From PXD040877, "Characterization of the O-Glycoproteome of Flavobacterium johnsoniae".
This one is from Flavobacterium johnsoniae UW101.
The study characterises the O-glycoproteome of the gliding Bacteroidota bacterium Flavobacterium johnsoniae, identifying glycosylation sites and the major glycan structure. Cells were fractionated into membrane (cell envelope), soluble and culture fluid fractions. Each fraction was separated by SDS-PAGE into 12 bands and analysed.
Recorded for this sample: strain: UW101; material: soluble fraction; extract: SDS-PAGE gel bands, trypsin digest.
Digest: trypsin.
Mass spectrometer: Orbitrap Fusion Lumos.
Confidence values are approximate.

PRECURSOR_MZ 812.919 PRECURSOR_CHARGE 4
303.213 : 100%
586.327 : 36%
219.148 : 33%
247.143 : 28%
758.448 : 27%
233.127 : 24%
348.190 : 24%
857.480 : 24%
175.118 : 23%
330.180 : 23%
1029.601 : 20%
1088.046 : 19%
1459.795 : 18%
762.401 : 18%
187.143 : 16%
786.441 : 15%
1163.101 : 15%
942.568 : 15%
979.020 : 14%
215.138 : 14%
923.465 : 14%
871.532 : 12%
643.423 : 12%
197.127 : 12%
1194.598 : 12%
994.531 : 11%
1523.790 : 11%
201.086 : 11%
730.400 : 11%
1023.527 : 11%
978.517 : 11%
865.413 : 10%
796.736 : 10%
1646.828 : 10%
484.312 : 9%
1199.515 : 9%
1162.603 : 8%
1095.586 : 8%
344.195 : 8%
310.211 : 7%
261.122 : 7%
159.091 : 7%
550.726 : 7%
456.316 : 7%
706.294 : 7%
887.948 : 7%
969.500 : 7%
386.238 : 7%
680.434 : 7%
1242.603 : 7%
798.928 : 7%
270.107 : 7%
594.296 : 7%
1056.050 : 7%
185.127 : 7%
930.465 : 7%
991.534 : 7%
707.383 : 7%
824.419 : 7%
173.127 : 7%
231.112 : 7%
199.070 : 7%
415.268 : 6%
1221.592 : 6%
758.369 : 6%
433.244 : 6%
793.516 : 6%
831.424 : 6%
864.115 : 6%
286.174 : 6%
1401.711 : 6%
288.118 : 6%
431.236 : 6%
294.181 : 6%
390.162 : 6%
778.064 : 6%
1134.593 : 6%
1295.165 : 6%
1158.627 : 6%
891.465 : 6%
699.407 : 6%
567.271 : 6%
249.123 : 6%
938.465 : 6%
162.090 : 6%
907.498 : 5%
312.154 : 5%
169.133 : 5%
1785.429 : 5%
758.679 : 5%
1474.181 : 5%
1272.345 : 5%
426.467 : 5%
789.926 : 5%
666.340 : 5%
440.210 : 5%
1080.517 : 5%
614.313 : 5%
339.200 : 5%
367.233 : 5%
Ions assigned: 175.118 [y1], 303.213 [y2], 586.327 [y5], 699.407 [y6], 786.441 [y7], 857.480 [y8], 994.531 [y9], 1095.586 [y10], 1242.603 [y11], 1523.790 [y14], 762.401 [y14(2+)], 887.948 [y16(2+)], 923.465 [y17(2+)], 1023.527 [y19(2+)], 1088.046 [y20(2+)], 1194.598 [y23(2+)], 796.736 [y23(3+)], 247.143 [b2], 348.190 [b3], 1459.795 [y14-CH4SO], 730.400 [y14-CH4SO(2+)], 891.465 [y17-CH4SO(2+)], 1056.050 [y20-CH4SO(2+)], 1162.603 [y23-CH4SO(2+)], 330.180 [b3-H2O], 219.148 [a2], 185.127 [internal LA], 187.143 [internal TL-CO], 197.127 [internal TL-H2O], 201.086 [internal AE], 215.138 [internal TL], 231.112 [internal FT-H2O], 249.123 [internal FT], 270.107 [internal AES-H2O], 286.174 [internal TLA], 288.118 [internal AES], 433.244 [internal FTLA], 1163.101 [y23-CH4SO(2+) isotope]
Candidate sequences: {"VFTLAESLGGVESLANHPALM[+15.9949]THASIPADKR": "99%"}
PTMs: oxidation on M21
Calculated monoisotopic mass: 3247.6659 Da
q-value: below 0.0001
Taxon: Flavobacterium johnsoniae
Likely interfering peptide: KIELPVITGSENESAIDINKLR [z=3] - 484.312 [b4], 643.423 [y5], 680.434 [b6], 758.448 [y6], 793.516 [b7], 871.532 [y7], 942.568 [y8], 1029.601 [y9], 1646.828 [y15]